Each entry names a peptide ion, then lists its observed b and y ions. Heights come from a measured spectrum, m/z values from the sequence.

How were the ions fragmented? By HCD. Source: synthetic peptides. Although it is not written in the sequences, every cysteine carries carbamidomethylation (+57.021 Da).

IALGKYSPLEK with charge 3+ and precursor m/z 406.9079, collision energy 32
	147.113 -- 420 (y1)
	185.128 -- 610 (b2)
	243.650 -- 60 (y4 2+)
	276.155 -- 370 (y2)
	389.239 -- 120 (y3)
	432.745 -- 200 (y7 2+)
	461.256 -- 550 (y8 2+)
	486.292 -- 980 (y4)
	517.798 -- 340 (y9 2+)
	553.316 -- 330 (y10 2+)
	573.324 -- 600 (y5)
	733.424 -- 10 (b7)
	736.388 -- 1000 (y6)
	830.477 -- 70 (b8)
	864.483 -- 110 (y7)
	921.504 -- 640 (y8)
	1034.588 -- 20 (y9)

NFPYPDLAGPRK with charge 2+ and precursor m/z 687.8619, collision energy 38
	147.113 -- 10 (y1)
	262.119 -- 110 (b2)
	321.208 -- 20 (y6 2+)
	359.171 -- 140 (b3)
	400.267 -- 20 (y3)
	427.248 -- 290 (y8 2+)
	457.288 -- 100 (y4)
	508.780 -- 60 (y9 2+)
	528.325 -- 120 (y5)
	557.306 -- 40 (y10 2+)
	630.840 -- 20 (y11 2+)
	641.409 -- 380 (y6)
	756.436 -- 100 (y7)
	853.489 -- 1000 (y8)
	1016.552 -- 140 (y9)
	1113.605 -- 700 (y10)

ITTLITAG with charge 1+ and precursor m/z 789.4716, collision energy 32
	215.139 -- 814 (b2)
	248.124 -- 116 (y3)
	316.187 -- 837 (b3)
	361.208 -- 70 (y4)
	429.271 -- 1000 (b4)
	542.355 -- 140 (b5)
	643.403 -- 70 (b6)

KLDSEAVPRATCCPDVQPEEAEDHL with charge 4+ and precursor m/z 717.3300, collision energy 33
	132.102 -- 20 (y1)
	242.186 -- 50 (b2)
	269.161 -- 190 (y2)
	322.666 -- 10 (b6 2+)
	357.213 -- 90 (b3)
	372.200 -- 50 (b7 2+)
	384.188 -- 140 (y3)
	444.245 -- 10 (b4)
	470.206 -- 500 (y8 2+)
	498.777 -- 20 (b9 2+)
	513.230 -- 80 (y4)
	573.288 -- 60 (b5)
	584.267 -- 150 (y5)
	584.820 -- 60 (b11 2+)
	644.325 -- 210 (b6)
	664.835 -- 260 (b12 2+)
	713.310 -- 170 (y6)
	743.393 -- 180 (b7)
	744.850 -- 590 (b13 2+)
	842.353 -- 130 (y7)
	850.890 -- 1000 (b15 2+)
	900.424 -- 170 (b16 2+)
	939.405 -- 740 (y8)
	964.454 -- 70 (b17 2+)

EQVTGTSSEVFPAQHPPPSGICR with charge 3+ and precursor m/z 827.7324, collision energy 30
	175.119 -- 10 (y1)
	258.108 -- 490 (b2)
	335.150 -- 10 (y2)
	357.177 -- 120 (b3)
	393.700 -- 10 (y7 2+)
	442.226 -- 120 (y8 2+)
	458.225 -- 30 (b4)
	505.255 -- 10 (y4)
	510.756 -- 40 (y9 2+)
	574.785 -- 10 (y10 2+)
	616.294 -- 10 (b6)
	658.830 -- 400 (y12 2+)
	689.340 -- 50 (y6)
	703.326 -- 40 (b7)
	732.364 -- 300 (y13 2+)
	781.898 -- 170 (y14 2+)
	786.393 -- 140 (y7)
	846.420 -- 110 (y15 2+)
	883.445 -- 1000 (y8)
	889.936 -- 210 (y16 2+)
	933.452 -- 380 (y17 2+)
	983.976 -- 150 (y18 2+)
	1012.486 -- 390 (y19 2+)
	1020.504 -- 120 (y9)
	1063.010 -- 600 (y20 2+)
	1112.544 -- 240 (y21 2+)
	1148.563 -- 20 (y10)
	1219.600 -- 10 (y11)
	1316.653 -- 190 (y12)
	1463.721 -- 50 (y13)

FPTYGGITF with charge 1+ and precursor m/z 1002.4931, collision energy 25
	245.128 -- 90 (b2)
	267.134 -- 70 (y2)
	346.176 -- 120 (b3)
	494.261 -- 20 (y5)
	509.239 -- 210 (b4)
	566.261 -- 160 (b5)
	623.282 -- 250 (b6)
	657.324 -- 180 (y6)
	736.366 -- 1000 (b7)
	758.372 -- 50 (y7)
	837.414 -- 400 (b8)
	855.425 -- 290 (y8)

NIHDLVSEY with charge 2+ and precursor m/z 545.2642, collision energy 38
	182.081 -- 1000 (y1)
	228.134 -- 20 (b2)
	311.124 -- 20 (y2)
	365.193 -- 280 (b3)
	398.156 -- 10 (y3)
	480.220 -- 960 (b4)
	593.304 -- 610 (b5)
	692.373 -- 180 (b6)
	779.405 -- 50 (b7)
	908.447 -- 10 (b8)

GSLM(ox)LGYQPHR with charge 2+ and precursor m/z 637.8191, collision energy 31
	175.119 -- 170 (y1)
	258.145 -- 120 (b3)
	312.178 -- 40 (y2)
	405.180 -- 160 (b4)
	409.231 -- 510 (y3)
	509.250 -- 90 (y8 2+)
	518.264 -- 30 (b5)
	537.289 -- 140 (y4)
	565.792 -- 40 (y9 2+)
	575.286 -- 10 (b6)
	700.353 -- 230 (y5)
	738.349 -- 10 (b7)
	757.374 -- 1000 (y6)
	870.458 -- 630 (y7)
	1017.493 -- 140 (y8)

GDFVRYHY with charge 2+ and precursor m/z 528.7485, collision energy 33
	173.056 -- 170 (b2)
	182.081 -- 460 (y1)
	319.140 -- 510 (y2)
	319.656 -- 10 (y4 2+)
	320.124 -- 280 (b3)
	369.190 -- 60 (y5 2+)
	369.682 -- 40 (b6 2+)
	419.193 -- 40 (b4)
	438.212 -- 710 (b7 2+)
	442.724 -- 1000 (y6 2+)
	482.203 -- 120 (y3)
	500.238 -- 270 (y7 2+)
	575.294 -- 720 (b5)
	638.305 -- 490 (y4)
	737.373 -- 560 (y5)
	738.357 -- 740 (b6)
	875.416 -- 410 (b7)
	884.441 -- 340 (y6)
	999.468 -- 10 (y7)

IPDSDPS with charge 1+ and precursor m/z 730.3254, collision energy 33
	203.103 -- 880 (y2)
	211.144 -- 180 (b2)
	318.130 -- 130 (y3)
	326.171 -- 160 (b3)
	413.203 -- 130 (b4)
	528.230 -- 1000 (b5)
	617.241 -- 600 (y6)

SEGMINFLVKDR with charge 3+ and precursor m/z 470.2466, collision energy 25
	175.119 -- 50 (y1)
	217.082 -- 210 (b2)
	274.103 -- 50 (b3)
	290.146 -- 10 (y2)
	389.235 -- 20 (y6 2+)
	418.241 -- 40 (y3)
	446.256 -- 100 (y7 2+)
	502.798 -- 180 (y8 2+)
	517.309 -- 50 (y4)
	568.318 -- 70 (y9 2+)
	596.829 -- 1000 (y10 2+)
	630.393 -- 60 (y5)
	661.350 -- 50 (y11 2+)
	777.462 -- 40 (y6)
	891.505 -- 60 (y7)
	1004.589 -- 10 (y8)

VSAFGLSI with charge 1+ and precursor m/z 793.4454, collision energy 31
	132.102 -- 70 (y1)
	187.108 -- 211 (b2)
	219.134 -- 790 (y2)
	258.145 -- 1000 (b3)
	332.218 -- 140 (y3)
	405.213 -- 509 (b4)
	462.235 -- 474 (b5)
	536.308 -- 404 (y5)
	575.319 -- 456 (b6)
	662.351 -- 158 (b7)

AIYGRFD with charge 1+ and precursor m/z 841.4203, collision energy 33
	185.128 -- 287 (b2)
	281.113 -- 319 (y2)
	348.192 -- 85 (b3)
	405.213 -- 117 (b4)
	437.214 -- 181 (y3)
	494.236 -- 170 (y4)
	561.314 -- 1000 (b5)
	657.299 -- 96 (y5)
	708.383 -- 415 (b6)

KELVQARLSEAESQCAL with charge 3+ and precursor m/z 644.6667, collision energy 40
	132.102 -- 1000 (y1)
	203.139 -- 554 (y2)
	258.145 -- 262 (b2)
	363.170 -- 154 (y3)
	371.229 -- 246 (b3)
	413.251 -- 62 (b7 2+)
	469.793 -- 31 (b8 2+)
	470.297 -- 200 (b4)
	513.309 -- 123 (b9 2+)
	577.830 -- 631 (b10 2+)
	598.356 -- 62 (b5)
	613.349 -- 815 (b11 2+)
	677.870 -- 784 (b12 2+)
	721.386 -- 323 (b13 2+)
	785.415 -- 108 (b14 2+)
	825.494 -- 77 (b7)
	938.578 -- 31 (b8)
	1025.610 -- 62 (b9)
	1154.653 -- 139 (b10)
	1225.690 -- 92 (b11)
	1354.733 -- 77 (b12)
	1441.765 -- 31 (b13)